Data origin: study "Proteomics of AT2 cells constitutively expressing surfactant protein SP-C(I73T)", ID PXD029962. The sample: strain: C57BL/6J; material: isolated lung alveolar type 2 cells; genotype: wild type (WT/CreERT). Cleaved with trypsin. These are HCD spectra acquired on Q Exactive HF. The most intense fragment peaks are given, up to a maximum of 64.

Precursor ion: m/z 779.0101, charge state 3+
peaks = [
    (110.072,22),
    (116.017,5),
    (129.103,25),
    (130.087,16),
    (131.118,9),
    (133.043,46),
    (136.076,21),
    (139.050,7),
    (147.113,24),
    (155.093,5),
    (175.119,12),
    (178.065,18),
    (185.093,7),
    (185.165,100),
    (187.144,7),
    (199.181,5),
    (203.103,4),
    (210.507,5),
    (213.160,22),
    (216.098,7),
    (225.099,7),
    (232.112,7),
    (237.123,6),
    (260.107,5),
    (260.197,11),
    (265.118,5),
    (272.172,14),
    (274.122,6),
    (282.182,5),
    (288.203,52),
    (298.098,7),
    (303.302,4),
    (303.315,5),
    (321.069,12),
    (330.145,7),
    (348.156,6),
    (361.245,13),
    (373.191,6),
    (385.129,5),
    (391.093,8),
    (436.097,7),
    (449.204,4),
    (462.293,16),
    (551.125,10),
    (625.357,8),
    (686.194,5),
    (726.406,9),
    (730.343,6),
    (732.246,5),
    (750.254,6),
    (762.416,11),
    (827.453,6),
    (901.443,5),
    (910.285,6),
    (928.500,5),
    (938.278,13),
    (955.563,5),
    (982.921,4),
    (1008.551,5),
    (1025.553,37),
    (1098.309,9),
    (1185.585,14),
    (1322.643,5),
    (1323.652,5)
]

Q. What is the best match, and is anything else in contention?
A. VLC[Carbamidomethyl]C[Carbamidomethyl]DDYSHC[Carbamidomethyl]PTTTYTTIK (99%)

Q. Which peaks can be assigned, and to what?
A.
  110.072 H immonium
  129.103 y1-H2O
  130.087 y1-NH3
  133.043 C(cam) immonium
  136.076 Y immonium
  147.113 y1
  185.093 internal-TT-H2O
  185.165 a2
  203.103 internal-TT
  213.160 b2
  225.099 internal-SH
  237.123 internal-TY-CO
  260.197 y2
  265.118 internal-TY
  274.122 internal-LC[Carbamidomethyl]
  298.098 internal-HC[Carbamidomethyl]
  321.069 internal-C[Carbamidomethyl]C[Carbamidomethyl]
  361.245 y3
  373.191 b3
  385.129 internal-SHC[Carbamidomethyl]
  391.093 internal-C[Carbamidomethyl]DD
  436.097 internal-C[Carbamidomethyl]C[Carbamidomethyl]D
  462.293 y4
  551.125 internal-C[Carbamidomethyl]C[Carbamidomethyl]DD
  625.357 y5
  726.406 y6
  827.453 y7
  928.500 y8
  1025.553 y9
  1185.585 y10
  1322.643 y11
  1323.652 y11 M+1

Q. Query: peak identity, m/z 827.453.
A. mz=827.453; ion=y7; description=the last 7 residues (TTYTTIK), charge 1+

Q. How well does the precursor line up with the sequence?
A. With a calculated m/z of 779.0062, the error comes to +5.1 ppm.

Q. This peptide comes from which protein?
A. Mucin-2 (Muc5b, E9Q5I3), residues 3711 to 3729.

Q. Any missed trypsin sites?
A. No.